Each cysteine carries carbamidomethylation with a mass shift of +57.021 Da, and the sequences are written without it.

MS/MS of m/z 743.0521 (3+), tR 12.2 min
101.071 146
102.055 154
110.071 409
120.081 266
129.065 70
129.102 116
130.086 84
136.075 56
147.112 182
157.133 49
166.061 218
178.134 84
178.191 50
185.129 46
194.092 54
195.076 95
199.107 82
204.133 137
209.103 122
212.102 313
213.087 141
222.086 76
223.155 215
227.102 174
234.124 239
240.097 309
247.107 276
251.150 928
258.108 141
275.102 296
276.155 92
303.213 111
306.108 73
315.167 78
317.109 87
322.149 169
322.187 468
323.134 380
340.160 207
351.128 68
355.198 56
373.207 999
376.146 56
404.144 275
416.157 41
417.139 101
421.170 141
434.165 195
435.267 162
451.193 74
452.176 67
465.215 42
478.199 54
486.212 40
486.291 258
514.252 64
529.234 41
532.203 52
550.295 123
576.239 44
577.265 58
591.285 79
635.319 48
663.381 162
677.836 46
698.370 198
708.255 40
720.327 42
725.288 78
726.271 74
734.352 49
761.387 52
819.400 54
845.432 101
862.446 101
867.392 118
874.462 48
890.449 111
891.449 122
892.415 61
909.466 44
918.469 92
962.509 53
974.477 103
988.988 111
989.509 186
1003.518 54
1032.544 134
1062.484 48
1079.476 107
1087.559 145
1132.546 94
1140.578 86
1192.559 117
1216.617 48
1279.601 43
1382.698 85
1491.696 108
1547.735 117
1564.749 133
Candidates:
1. LHAIIDPNHEIEFPDIPEK (confidence 98%)
Modified residues: none | Chemical formula: C102H155N25O31 | Calculated mass: 2226.1321 Da | Share of listed intensity explained: 50% | Cleavages seen: 15 of 18 | Residues whose order the peaks leave open: L1-H2, I5-D6, P14-D15
Assigned peaks: 147.112 (y1), 276.155 (y2), 373.207 (y3), 486.291 (y4), 698.370 (y6), 845.432 (y7), 974.477 (y8), 1087.559 (y9), 1216.617 (y10), 734.352 (y12 2+), 1564.749 (y13), 988.988 (y17 2+), 251.150 (b2), 322.187 (b3), 435.267 (b4), 663.381 (b6), 874.462 (b8), 1140.578 (b10), 1382.698 (b12), 129.102 (y1-H2O), 130.086 (y1-NH3), 355.198 (y3-H2O), 1547.735 (y13-NH3), 223.155 (a2), 157.133 (AI-CO internal), 185.129 (AI internal), 199.107 (PE-CO internal), 209.103 (HA internal), 212.102 (PN internal), 213.087 (DP internal), 227.102 (PE internal), 478.199 (PNHE internal), 591.285 (PNHEI internal), 720.327 (PNHEIE internal), 102.055 (E immonium), 110.071 (H immonium), 120.081 (F immonium)

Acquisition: The peptides result from digestion with trypsin. Data were collected on Orbitrap Fusion Lumos.